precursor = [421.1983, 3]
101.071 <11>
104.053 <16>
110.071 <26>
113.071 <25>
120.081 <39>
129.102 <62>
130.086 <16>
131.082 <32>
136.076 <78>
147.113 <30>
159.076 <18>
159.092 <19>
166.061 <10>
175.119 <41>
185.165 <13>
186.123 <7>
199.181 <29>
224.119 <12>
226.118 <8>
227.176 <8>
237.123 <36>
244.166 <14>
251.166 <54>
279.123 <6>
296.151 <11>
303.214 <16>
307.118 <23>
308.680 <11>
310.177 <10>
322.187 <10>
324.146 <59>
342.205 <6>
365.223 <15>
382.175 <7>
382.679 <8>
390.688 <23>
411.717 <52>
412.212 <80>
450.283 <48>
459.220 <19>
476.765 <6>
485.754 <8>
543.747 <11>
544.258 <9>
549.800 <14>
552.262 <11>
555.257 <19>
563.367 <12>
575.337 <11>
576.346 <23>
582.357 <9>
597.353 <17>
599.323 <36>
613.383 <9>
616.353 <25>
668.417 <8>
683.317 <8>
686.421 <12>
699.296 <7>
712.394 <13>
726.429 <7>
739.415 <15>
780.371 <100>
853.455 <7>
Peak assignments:
* 101.071 = immonium Q
* 104.053 = immonium M
* 110.071 = immonium H
* 129.102 = y1-H2O
* 130.086 = y1-NH3
* 131.082 = a2
* 136.076 = immonium Y
* 147.113 = y1
* 159.076 = b2
* 159.092 = immonium W
* 310.177 = y2
* 382.175 = y7-NH3 2+
* 382.679 = b7 2+
* 390.688 = y7 2+
* 459.220 = y8 2+
* 543.747 = y9-NH3 2+
* 552.262 = y9 2+
* 555.257 = y5
* 683.317 = y6
* 780.371 = y7
Best match: GTWHPQGGMYK
P(correct): 99%
Molecular formula: C57H80N16O15S | Precursor mass error: +1.7 ppm | Share of listed intensity explained: 37% | Source protein: Phytoene desaturase (Celly_0458, F0R9H1) | Location: 212-222 | Taxon: Cellulophaga lytica

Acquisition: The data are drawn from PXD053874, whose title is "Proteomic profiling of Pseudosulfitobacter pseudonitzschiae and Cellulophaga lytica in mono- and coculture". The study's record names Cellulophaga lytica and Pseudosulfitobacter pseudonitzschiae. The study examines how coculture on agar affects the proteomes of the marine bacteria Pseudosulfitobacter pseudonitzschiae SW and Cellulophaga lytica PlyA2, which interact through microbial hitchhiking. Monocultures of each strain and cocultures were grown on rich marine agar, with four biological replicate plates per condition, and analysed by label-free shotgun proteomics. Conditions of this sample: material: cells from agar colonies; medium: RMAR agar (1.2% agar). Peptides were generated by digestion with trypsin. Run on Orbitrap Exploris 480, fragmented with HCD.